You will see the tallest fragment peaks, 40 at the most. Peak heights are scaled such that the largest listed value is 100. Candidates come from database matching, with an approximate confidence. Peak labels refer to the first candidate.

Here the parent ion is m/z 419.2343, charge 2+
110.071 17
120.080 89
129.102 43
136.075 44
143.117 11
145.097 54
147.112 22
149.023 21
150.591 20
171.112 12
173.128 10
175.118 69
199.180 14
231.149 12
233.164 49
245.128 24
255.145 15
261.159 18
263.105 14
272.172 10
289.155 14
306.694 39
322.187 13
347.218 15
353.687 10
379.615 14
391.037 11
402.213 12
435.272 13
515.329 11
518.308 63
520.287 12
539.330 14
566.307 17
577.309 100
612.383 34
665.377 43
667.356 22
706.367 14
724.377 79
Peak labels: y1 +R = 175.118; y2 +P = 272.172; y4 +VF = 518.308; y5 +F = 665.377; y2-NH3 = 255.145; y3-NH3 = 402.213; a2 = 145.097; F immonium = 120.080
Candidates, best first:
1. TAFVFPR (80%)
2. LGTFPFR (5%)
More than one sequence is compatible with the scan.
Observed mass: 836.454 Da

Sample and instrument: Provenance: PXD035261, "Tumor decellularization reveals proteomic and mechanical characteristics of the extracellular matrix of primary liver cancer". The sample analysed here came from Homo sapiens. Proteins were proteolysed with trypsin. Acquisition details: instrument Orbitrap Fusion Lumos, fragmentation HCD.